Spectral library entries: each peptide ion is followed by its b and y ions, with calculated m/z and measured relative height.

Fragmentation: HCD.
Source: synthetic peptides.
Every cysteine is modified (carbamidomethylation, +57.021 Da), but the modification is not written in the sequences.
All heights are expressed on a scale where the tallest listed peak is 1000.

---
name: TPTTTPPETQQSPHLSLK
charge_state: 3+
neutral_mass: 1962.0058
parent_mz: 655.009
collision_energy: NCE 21
mass: [147.113, 199.108, 300.155, 347.229, 401.203, 455.261, 502.251, 569.814, 694.425, 731.388, 781.457, 781.912, 808.899, 825.399, 832.436, 852.415, 882.960, 926.447]
intensity: [208, 92, 70, 84, 104, 78, 315, 90, 192, 1000, 220, 316, 87, 130, 146, 213, 138, 91]
label: ["y1", "b2", "b3", "y3", "b4", "y8++", "b5", "y10++", "y6", "y13++", "y7", "y14++", "b15++", "b8", "y15++", "b16++", "y16++", "b9"]

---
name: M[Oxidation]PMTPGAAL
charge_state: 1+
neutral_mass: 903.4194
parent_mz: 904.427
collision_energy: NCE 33
mass: [245.095, 376.136, 428.250, 477.184, 529.298]
intensity: [385, 309, 1000, 332, 165]
label: ["b2", "b3", "y5", "b4", "y6"]

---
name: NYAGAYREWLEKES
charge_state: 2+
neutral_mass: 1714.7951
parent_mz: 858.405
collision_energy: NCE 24
mass: [235.092, 278.114, 349.151, 363.187, 406.172, 477.209, 492.230, 556.251, 605.314, 612.793, 640.273, 655.822, 677.315, 684.333, 719.852, 741.362, 791.393, 796.374, 801.383, 805.884, 920.436, 925.416, 1076.537, 1111.496, 1224.580, 1239.600, 1310.638, 1353.622, 1367.659, 1438.696, 1481.717]
intensity: [15, 176, 111, 247, 16, 36, 127, 8, 55, 20, 8, 8, 38, 41, 145, 110, 36, 23, 52, 1000, 15, 72, 44, 112, 236, 49, 23, 378, 97, 101, 34]
label: ["y2", "b2", "b3", "y3", "b4", "b5", "y4", "b9++", "y5", "b10++", "b6", "y10++", "b11++", "y11++", "y12++", "b12++", "y6", "b7", "y13++", "b13++", "y7", "b8", "y8", "b9", "b10", "y9", "y10", "b11", "y11", "y12", "b12"]

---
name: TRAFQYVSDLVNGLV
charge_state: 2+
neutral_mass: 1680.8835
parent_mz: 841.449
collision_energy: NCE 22
mass: [231.170, 258.156, 288.192, 402.235, 476.262, 501.303, 534.759, 591.301, 604.320, 614.387, 640.835, 697.857, 726.367, 767.383, 782.910, 816.446, 866.452, 915.515, 953.484, 1068.511, 1078.578, 1181.595, 1280.663, 1394.706, 1451.728]
intensity: [59, 23, 45, 140, 22, 75, 44, 119, 62, 30, 159, 137, 1000, 54, 570, 79, 212, 23, 36, 81, 27, 179, 322, 42, 62]
label: ["y2", "b2", "y3", "y4", "b4", "y5", "b9++", "b10++", "b5", "y6", "b11++", "b12++", "b13++", "b6", "b14++", "y8", "b7", "y9", "b8", "b9", "y10", "b10", "b11", "b12", "b13"]

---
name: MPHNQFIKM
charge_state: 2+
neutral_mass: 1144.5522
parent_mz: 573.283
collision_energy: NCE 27
mass: [150.058, 229.101, 278.153, 366.159, 378.168, 391.237, 459.237, 480.202, 498.758, 507.763, 608.261, 666.364, 755.329, 780.407, 868.413, 917.466, 1014.519]
intensity: [75, 33, 319, 47, 21, 21, 1000, 34, 43, 340, 33, 28, 131, 88, 342, 136, 86]
label: ["y1", "b2", "y2", "b3", "b6++", "y3", "y7++", "b4", "b8++", "y8++", "b5", "y5", "b6", "y6", "b7", "y7", "y8"]

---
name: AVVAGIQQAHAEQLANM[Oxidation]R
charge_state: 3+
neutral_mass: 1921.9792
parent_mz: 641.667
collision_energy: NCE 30
mass: [171.113, 175.119, 270.181, 341.218, 398.240, 436.197, 507.234, 543.261, 578.780, 620.318, 642.809, 706.839, 748.377, 763.381, 791.891, 827.410, 876.944, 948.457, 1085.516, 1156.553]
intensity: [792, 25, 402, 93, 51, 66, 83, 81, 77, 50, 99, 218, 71, 149, 1000, 985, 598, 108, 123, 67]
label: ["b2", "y1", "b3", "b4", "b5", "y3", "y4", "y9++", "y10++", "y5", "y11++", "y12++", "y6", "y13++", "y14++", "y15++", "y16++", "y8", "y9", "y10"]